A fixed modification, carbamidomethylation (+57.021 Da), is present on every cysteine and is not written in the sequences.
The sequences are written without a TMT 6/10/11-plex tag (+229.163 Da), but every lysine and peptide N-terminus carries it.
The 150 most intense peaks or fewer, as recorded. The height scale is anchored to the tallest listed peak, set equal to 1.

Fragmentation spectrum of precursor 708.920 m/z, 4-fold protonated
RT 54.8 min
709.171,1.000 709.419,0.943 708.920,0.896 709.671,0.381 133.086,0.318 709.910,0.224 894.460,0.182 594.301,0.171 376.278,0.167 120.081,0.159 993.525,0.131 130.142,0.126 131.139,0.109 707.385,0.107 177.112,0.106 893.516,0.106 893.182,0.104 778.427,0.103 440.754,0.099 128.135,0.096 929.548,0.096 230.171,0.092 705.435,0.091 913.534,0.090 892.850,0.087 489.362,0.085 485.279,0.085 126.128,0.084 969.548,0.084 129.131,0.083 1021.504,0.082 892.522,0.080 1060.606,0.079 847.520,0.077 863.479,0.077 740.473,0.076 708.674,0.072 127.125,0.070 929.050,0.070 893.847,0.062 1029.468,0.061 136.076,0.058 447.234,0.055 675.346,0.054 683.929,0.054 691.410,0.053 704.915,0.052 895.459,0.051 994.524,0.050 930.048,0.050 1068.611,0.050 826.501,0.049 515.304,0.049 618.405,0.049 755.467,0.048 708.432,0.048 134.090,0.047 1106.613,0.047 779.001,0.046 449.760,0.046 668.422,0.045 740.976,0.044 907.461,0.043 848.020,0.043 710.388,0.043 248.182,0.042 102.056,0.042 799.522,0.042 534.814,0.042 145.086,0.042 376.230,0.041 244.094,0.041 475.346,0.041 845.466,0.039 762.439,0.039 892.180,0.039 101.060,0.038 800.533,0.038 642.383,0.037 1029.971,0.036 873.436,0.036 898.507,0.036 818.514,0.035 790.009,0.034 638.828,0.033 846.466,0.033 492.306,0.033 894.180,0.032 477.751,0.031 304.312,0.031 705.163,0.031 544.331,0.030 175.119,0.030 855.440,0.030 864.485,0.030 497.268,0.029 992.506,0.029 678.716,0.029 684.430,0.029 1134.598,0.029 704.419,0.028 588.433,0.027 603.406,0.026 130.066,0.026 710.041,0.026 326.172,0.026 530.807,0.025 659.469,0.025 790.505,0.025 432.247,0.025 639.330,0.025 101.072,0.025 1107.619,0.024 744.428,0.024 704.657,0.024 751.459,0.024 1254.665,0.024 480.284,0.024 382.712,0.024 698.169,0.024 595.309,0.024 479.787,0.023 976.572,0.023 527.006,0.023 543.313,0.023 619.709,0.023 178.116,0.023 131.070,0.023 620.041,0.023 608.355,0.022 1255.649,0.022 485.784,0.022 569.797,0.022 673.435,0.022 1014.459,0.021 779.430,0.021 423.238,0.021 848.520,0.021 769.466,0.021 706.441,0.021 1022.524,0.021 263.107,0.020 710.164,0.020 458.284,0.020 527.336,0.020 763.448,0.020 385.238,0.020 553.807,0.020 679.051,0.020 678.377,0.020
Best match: no reliable match
Neutral mass: 2831.651 Da

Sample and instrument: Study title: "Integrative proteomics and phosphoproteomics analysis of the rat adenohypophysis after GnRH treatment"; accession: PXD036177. Sample from Rattus norvegicus. Peptides were generated by digestion with trypsin. MS/MS on Q Exactive HF, fragmentation by HCD.